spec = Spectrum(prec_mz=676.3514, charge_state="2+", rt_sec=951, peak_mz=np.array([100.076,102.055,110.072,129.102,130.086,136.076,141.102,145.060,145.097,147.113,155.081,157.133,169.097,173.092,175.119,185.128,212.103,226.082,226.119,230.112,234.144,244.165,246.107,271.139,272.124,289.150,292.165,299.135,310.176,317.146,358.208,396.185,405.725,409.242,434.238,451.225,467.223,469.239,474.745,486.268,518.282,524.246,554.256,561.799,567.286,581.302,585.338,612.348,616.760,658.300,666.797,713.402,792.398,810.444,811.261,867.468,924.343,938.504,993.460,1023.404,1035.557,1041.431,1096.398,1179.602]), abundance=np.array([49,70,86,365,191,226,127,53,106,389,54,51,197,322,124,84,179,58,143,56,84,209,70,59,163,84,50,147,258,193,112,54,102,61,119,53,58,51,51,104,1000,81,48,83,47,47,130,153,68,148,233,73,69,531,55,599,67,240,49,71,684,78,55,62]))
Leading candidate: ATGSPAGPGAVQNPK (confidence 0.99)
Mods: none
Calculated monoisotopic mass: 1350.6892 Da
Backbone bonds with an ion: 11 of 14
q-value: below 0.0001
Assigned peaks:
129.102 → y1-H2O
130.086 → y1-NH3
141.102 → int. PA-CO
145.060 → int. GS
145.097 → a2
147.113 → y1
155.081 → b2-H2O
169.097 → int. PA
173.092 → b2
212.103 → b3-H2O
226.119 → int. PAG
230.112 → b3
244.165 → y2
246.107 → int. TGS
289.150 → a4
299.135 → b4-H2O
317.146 → b4
358.208 → y3
396.185 → b5-H2O
405.725 → y8^2
434.238 → y9^2
467.223 → b6-H2O
469.239 → y4-NH3
486.268 → y4
518.282 → y11^2
524.246 → b7-H2O
561.799 → y12^2
567.286 → int. PGAVQN
581.302 → y13-H2O^2
585.338 → y5
810.444 → y8
867.468 → y9
938.504 → y10
1035.557 → y11
1179.602 → y13

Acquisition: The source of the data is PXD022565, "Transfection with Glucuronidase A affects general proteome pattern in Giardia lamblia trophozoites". In terms of species, the sample is from Giardia duodenalis assemblage B. Sample details: strain: WBC6; material: trophozoites; genotype: wild type (untransfected); medium: modified TYI-S-33. Digest: trypsin. Instrument = Q Exactive HF; fragmentation = HCD.